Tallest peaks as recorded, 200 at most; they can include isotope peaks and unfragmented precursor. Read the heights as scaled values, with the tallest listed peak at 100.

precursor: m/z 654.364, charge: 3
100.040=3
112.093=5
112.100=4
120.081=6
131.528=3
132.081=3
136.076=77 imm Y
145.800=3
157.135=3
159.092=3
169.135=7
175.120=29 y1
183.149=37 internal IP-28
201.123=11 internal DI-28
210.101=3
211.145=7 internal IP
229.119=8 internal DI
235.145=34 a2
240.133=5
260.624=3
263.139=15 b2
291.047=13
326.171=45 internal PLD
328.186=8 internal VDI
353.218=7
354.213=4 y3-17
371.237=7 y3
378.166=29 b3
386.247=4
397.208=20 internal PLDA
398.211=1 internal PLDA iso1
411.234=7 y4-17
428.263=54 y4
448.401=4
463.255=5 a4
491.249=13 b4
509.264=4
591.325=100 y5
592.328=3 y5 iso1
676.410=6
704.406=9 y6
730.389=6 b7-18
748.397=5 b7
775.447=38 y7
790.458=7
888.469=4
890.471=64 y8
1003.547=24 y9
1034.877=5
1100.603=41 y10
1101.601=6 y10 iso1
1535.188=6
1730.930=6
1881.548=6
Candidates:
1. YVDIVGTIPLDAIYGPVR: confident
Modified residues: none
Calculated monoisotopic mass: 1960.0670 Da
Intensity explained: 85%
Bonds covered: 13 of 17
Measured neutral mass: 1960.070 Da
Order not shown by the fragments: Y1-V2, V5-T7, P16-V17

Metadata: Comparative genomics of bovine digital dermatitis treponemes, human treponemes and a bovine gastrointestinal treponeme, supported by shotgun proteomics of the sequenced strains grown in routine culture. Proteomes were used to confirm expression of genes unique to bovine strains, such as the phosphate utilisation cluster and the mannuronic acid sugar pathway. Sample details: organism: Treponema pedis; material: cell pellet. Digested with trypsin. Recorded on Q Exactive.